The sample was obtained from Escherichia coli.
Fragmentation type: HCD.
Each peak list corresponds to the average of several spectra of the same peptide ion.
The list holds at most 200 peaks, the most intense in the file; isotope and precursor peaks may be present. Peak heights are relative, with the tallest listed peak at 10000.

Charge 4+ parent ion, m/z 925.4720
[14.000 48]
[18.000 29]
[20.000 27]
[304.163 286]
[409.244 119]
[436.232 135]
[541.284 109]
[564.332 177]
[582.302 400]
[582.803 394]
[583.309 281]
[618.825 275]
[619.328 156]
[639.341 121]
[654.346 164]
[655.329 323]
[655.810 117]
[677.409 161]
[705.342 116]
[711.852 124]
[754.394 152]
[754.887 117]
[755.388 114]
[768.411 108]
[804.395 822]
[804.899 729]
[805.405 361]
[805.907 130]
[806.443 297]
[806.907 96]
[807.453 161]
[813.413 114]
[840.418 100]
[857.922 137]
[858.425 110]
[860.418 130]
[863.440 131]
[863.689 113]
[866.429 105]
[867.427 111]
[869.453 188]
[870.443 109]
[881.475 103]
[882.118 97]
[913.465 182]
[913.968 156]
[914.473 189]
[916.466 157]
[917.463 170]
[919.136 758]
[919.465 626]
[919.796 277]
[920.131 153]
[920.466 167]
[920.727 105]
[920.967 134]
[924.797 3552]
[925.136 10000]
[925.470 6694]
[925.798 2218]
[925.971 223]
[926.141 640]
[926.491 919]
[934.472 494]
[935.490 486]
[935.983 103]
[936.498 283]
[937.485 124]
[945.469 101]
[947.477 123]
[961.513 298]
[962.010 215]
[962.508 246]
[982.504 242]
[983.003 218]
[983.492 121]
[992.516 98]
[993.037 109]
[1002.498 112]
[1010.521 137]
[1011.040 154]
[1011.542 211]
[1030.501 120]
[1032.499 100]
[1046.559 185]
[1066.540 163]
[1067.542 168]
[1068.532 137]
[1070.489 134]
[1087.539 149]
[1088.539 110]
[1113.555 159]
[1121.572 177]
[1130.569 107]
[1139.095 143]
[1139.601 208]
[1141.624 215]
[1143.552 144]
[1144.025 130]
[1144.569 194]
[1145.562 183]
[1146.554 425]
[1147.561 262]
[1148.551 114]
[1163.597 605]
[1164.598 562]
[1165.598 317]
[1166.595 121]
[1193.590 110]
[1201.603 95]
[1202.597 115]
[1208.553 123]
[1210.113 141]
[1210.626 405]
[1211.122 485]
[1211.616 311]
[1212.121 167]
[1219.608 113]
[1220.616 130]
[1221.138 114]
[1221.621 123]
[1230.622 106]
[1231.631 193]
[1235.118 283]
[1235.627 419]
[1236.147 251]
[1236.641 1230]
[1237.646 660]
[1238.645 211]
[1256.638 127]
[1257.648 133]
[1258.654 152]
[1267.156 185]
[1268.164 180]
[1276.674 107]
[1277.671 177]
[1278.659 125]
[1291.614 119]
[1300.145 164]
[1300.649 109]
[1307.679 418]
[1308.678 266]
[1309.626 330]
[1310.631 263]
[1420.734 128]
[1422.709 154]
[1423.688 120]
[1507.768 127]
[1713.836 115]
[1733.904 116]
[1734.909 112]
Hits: {"TPPLGPQDQPDYLNAAVALETSLAPEELLNHTQR": 0.99}
Molecular formula: C162H256N44O55 | Bond coverage: 18 of 33 | Protein match: 2-amino-4-hydroxy-6-hydroxymethyldihydropteridine pyrophosphokinase (folK, P26281) | Location: 43-76 | Organism: Escherichia coli | Stretches of unproven order: T1-L4, G5-Q9, P10-D11, N14-A15, A18-L19, E20-T21, P25-E26, H31-R34
Explained peaks: [(409.244, "b4"), (541.284, "y4"), (618.825, "y10++"), (619.328, "y10++ isotope"), (654.346, "y11++"), (655.329, "y5"), (754.394, "y13++"), (754.887, "y13++ isotope"), (755.388, "y13++ 2nd isotope"), (768.411, "y6"), (860.418, "y15-H2O++"), (869.453, "y15++"), (881.475, "y7"), (916.466, "b9-H2O"), (917.463, "b9-NH3"), (925.470, "prec++++"), (934.472, "b9"), (935.490, "b9 isotope"), (936.498, "b9 2nd isotope"), (961.513, "y17++"), (962.010, "y17++ isotope"), (962.508, "y17++ 2nd isotope"), (992.516, "y8-H2O"), (1002.498, "y18-NH3++"), (1010.521, "y8"), (1011.040, "y18++"), (1011.542, "y18++ isotope"), (1046.559, "y19++"), (1121.572, "y9-H2O"), (1130.569, "y21-NH3++"), (1139.095, "y21++"), (1139.601, "y21++ isotope"), (1146.554, "b11"), (1147.561, "b11 isotope"), (1148.551, "b11 2nd isotope"), (1219.608, "y10-NH3"), (1220.616, "y10-NH3 isotope"), (1221.621, "y10-NH3 2nd isotope"), (1236.641, "y10"), (1237.646, "y10 isotope"), (1238.645, "y10 2nd isotope"), (1291.614, "b12-H2O"), (1307.679, "y11"), (1308.678, "y11 isotope"), (1309.626, "b12"), (1310.631, "b12 isotope"), (1420.734, "y12"), (1422.709, "b13"), (1507.768, "y13")]